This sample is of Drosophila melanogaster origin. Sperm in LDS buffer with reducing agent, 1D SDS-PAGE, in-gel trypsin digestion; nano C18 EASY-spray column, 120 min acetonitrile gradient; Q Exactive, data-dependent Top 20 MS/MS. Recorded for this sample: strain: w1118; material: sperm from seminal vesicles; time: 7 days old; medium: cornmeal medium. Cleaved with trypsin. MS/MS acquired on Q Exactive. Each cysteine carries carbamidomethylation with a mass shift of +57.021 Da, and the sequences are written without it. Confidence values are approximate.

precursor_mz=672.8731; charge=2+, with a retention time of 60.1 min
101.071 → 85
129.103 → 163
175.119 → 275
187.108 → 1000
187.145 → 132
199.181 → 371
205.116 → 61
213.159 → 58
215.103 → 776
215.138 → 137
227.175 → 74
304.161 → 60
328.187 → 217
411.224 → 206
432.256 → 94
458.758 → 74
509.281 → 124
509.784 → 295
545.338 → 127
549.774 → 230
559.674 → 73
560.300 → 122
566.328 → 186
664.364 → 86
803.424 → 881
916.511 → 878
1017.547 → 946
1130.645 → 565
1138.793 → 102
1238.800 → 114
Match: DVLTLEELKER (confidence 0.99)
Modifications: none
Error: +1.5 ppm
Intensity explained: 78%
Backbone bonds with an ion: 8 of 10
Fragment matches:
| m/z | ion |
|---|---|
| 175.119 | y1 |
| 187.108 | a2 |
| 187.145 | internal-LT-CO |
| 213.159 | internal-VL |
| 215.103 | b2 |
| 215.138 | internal-LT |
| 304.161 | y2 |
| 328.187 | b3 |
| 411.224 | b4-H2O |
| 432.256 | y3 |
| 458.758 | y7++ |
| 509.281 | y8++ |
| 545.338 | y4 |
| 664.364 | precursor-NH3++ |
| 803.424 | y6 |
| 916.511 | y7 |
| 1017.547 | y8 |
| 1130.645 | y9 |